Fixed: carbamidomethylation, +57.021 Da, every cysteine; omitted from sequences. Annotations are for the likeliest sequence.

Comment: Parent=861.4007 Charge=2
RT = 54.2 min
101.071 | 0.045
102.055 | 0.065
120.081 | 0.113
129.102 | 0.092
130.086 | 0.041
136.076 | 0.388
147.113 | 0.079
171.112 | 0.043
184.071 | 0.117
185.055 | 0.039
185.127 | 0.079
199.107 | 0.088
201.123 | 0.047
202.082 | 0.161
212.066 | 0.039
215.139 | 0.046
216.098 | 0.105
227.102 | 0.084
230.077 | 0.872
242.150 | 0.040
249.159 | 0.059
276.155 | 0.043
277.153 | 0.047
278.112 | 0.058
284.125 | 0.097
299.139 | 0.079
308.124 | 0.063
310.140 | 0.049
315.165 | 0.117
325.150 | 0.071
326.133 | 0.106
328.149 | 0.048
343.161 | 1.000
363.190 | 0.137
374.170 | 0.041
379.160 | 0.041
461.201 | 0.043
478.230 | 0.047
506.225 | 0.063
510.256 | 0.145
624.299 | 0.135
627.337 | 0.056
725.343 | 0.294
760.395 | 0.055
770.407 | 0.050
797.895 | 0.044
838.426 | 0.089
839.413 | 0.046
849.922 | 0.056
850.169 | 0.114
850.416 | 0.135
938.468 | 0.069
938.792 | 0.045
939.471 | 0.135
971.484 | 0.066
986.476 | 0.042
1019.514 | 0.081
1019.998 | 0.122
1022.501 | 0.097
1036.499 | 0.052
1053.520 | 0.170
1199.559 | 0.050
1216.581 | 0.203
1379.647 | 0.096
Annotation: 147.113 = y1, 276.155 = y2, 363.190 = y3, 510.256 = y4, 624.299 = y5, 725.343 = y6, 838.426 = y7, 939.471 = y8, 1053.520 = y9, 1216.581 = y10, 1379.647 = y11, 230.077 = b2, 343.161 = b3, 506.225 = b4, 129.102 = y1-18, 130.086 = y1-17, 1036.499 = y9-17, 1199.559 = y10-17, 212.066 = b2-18, 325.150 = b3-18, 326.133 = b3-17, 202.082 = a2, 315.165 = a3, 478.230 = a4, 215.139 = int. TI, 216.098 = int. NT, 249.159 = int. LY-28, 277.153 = int. LY, 278.112 = int. YN, 379.160 = int. YNT, 102.055 = imm(E), 120.081 = imm(F), 136.076 = imm(Y)
Likeliest peptide: NDLYYNTITNFSEK
Chance of being right: 99%
PTMs: none
Molecular formula: C77H112N18O27
Calculated monoisotopic mass: 1720.7944 Da
Source protein: Helicase-like transcription factor (HLTF, Q14527)
Protein positions: 268-281
Measured neutral mass: 1720.787 Da

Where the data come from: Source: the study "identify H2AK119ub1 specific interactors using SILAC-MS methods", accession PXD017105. Organism(s): Homo sapiens. Conditions of this sample: strain: HEK293T; material: nuclear extract pull-down; extract: mononucleosome pull-down, in-gel digest; bait: H2AK119ub1 mononucleosome and unmodified H2A mononucleosome mixed. Digest: trypsin. Instrument used: Q Exactive. Fragmentation used: HCD.